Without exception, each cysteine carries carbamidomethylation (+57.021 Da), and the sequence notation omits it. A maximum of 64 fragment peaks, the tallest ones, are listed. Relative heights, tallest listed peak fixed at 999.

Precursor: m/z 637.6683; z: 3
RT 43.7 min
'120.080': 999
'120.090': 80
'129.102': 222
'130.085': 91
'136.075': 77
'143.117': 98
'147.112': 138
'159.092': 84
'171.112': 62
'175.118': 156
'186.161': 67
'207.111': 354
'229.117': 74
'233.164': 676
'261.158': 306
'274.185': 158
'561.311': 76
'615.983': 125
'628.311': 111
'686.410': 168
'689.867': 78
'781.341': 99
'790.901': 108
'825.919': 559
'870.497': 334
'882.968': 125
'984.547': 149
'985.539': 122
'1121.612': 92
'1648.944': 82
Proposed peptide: FLANSWAHNPSAIVEVR
Chance of being right: 0.99
Could also be: none
PTMs: none
Calculated monoisotopic mass: 1909.9799 Da
Mass error: +1.7 ppm
Share of listed intensity explained: 67%
Bonds covered: 8 of 16
Protein: Protein pid-5 (pid-5, Q9GUI6)
Location: 336-352
Organism: Caenorhabditis elegans
Residues the ladder does not order: F1-L2, A3-S5, W6-A7, P10-S11, A12-E15
Peak annotations:
'120.080': 999 = imm F
'120.090': 80 = unassigned
'129.102': 222 = unassigned
'130.085': 91 = unassigned
'136.075': 77 = unassigned
'143.117': 98 = unassigned
'147.112': 138 = unassigned
'159.092': 84 = imm W
'171.112': 62 = unassigned
'175.118': 156 = y1
'186.161': 67 = unassigned
'207.111': 354 = unassigned
'229.117': 74 = internal VE
'233.164': 676 = a2
'261.158': 306 = b2
'274.185': 158 = y2
'561.311': 76 = y10^2+
'615.983': 125 = unassigned
'628.311': 111 = unassigned
'686.410': 168 = y6
'689.867': 78 = y12^2+
'781.341': 99 = unassigned
'790.901': 108 = unassigned
'825.919': 559 = y15^2+
'870.497': 334 = y8
'882.968': 125 = unassigned
'984.547': 149 = y9
'985.539': 122 = unassigned
'1121.612': 92 = y10
'1648.944': 82 = unassigned

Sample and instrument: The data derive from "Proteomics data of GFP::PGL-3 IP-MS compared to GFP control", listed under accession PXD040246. Sample: Caenorhabditis elegans. Sample conditions: material: embryos; treatment: heat stress (26 °C); extract: GFP-Trap immunoprecipitation. Peptides were generated by digestion with trypsin. Measured on Orbitrap Exploris 480 (HCD).